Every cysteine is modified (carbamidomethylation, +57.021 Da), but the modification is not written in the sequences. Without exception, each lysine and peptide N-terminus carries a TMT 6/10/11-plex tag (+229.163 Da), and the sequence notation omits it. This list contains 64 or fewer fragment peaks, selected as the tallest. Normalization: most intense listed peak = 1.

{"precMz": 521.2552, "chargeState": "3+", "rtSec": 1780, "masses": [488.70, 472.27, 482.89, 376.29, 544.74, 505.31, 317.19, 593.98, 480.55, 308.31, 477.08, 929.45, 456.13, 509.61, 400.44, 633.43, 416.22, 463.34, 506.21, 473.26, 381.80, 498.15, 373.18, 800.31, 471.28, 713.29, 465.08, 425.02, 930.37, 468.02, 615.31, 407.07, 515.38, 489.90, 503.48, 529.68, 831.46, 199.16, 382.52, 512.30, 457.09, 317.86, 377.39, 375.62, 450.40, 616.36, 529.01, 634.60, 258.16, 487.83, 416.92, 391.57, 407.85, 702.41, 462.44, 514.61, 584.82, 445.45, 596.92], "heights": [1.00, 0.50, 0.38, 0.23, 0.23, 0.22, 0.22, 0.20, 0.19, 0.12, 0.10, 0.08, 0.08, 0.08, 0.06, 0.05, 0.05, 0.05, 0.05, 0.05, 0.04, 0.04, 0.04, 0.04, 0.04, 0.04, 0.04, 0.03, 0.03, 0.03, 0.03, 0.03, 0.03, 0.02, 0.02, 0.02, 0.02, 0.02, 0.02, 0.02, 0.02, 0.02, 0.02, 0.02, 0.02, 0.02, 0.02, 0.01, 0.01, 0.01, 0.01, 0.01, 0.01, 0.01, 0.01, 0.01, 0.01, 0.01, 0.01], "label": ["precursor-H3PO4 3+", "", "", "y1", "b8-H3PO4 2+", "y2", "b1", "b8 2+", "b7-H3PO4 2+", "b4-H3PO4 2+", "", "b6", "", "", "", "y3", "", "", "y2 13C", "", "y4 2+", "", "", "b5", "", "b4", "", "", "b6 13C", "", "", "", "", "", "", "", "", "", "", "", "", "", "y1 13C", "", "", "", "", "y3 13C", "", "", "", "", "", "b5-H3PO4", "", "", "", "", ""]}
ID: SQS[+79.9663]TSEQEK
Posterior probability: 70%
Lower-ranked matches: S[+79.9663]QSTSEQEK [15%]; SQST[+79.9663]SEQEK [10%]
Localization is not certain.
Source protein: Breakpoint cluster region protein (Bcr, Q6PAJ1); Residues: 301-309

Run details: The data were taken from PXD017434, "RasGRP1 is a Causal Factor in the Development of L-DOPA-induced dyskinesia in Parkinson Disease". This one is from Mus musculus. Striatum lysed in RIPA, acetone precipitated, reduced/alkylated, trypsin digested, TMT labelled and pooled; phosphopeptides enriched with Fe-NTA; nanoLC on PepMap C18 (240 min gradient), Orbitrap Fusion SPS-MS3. The enzyme used for digestion was trypsin. These are CID spectra acquired on Orbitrap Fusion. MS2 resolution: low (0.5 m/z tolerance).